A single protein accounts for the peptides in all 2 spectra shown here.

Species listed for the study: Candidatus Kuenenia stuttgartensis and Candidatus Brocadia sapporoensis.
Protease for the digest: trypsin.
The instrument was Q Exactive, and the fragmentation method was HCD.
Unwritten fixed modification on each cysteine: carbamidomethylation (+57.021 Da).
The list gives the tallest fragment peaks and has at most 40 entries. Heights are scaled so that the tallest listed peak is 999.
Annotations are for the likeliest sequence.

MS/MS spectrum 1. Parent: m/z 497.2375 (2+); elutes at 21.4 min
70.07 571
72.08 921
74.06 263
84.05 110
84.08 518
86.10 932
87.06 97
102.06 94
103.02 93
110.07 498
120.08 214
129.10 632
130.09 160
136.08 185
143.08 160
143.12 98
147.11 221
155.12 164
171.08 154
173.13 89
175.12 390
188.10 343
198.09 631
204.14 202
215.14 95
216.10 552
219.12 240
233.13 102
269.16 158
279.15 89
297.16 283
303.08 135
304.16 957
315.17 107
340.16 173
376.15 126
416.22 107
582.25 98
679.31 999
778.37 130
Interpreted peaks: y1+ +R 175.12 | y2+ +E 304.16 | y4+ +YD 582.25 | y5+ +P 679.31 | y5++ 340.16 | y6+ +V 778.37 | b2+ +NT 216.10 | b3+ +V 315.17 | b2-H2O+ 198.09 | b3-H2O+ 297.16 | a1+ 87.06 | a2+ 188.10 | int. PYD 376.15 | imm. P 70.07 | imm. V 72.08 | imm. T 74.06 | imm. E-H2O 84.05 | imm. E 102.06 | imm. Y 136.08
Candidates, best first: {"NTVPYDER": "99%"}

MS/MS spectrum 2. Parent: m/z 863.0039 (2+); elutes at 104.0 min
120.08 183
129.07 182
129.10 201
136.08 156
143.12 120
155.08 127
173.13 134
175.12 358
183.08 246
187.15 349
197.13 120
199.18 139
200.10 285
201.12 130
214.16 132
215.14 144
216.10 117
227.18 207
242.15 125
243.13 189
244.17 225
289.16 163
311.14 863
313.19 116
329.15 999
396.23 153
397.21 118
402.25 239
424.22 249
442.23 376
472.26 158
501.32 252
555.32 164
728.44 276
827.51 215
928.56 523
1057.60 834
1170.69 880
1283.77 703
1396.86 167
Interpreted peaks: y1+ +R 175.12 | y2+ +N 289.16 | y3+ +L 402.25 | y4+ +V 501.32 | y6+ +NI 728.44 | y7+ +V 827.51 | y8+ +T 928.56 | y9+ +E 1057.60 | y10+ +L 1170.69 | y11+ +L 1283.77 | y12+ +I 1396.86 | b3+ +EAQ 329.15 | b4+ +I 442.23 | b5+ +L 555.32 | b2-H2O+ 183.08 | b3-H2O+ 311.14 | b4-H2O+ 424.22 | int. TV-CO 173.13 | int. IL-CO 199.18 | int. AQ 200.10 | int. TV 201.12 | int. QI-CO 214.16 | int. LE-CO 215.14 | int. IL 227.18 | int. QI 242.15 | int. LE 243.13 | int. AQI 313.19
Candidates, best first: {"EAQILLETVNIVLNR": "99%"}

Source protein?
Serine hydroxymethyltransferase (glyA, A0A2C9CE24, Kuenenia stuttgartiensis).

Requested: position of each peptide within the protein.
EAQILLETVNIVLNR (326-340), NTVPYDER (341-348).

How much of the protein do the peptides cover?
Residue count: 23 covered of 419 total (5%).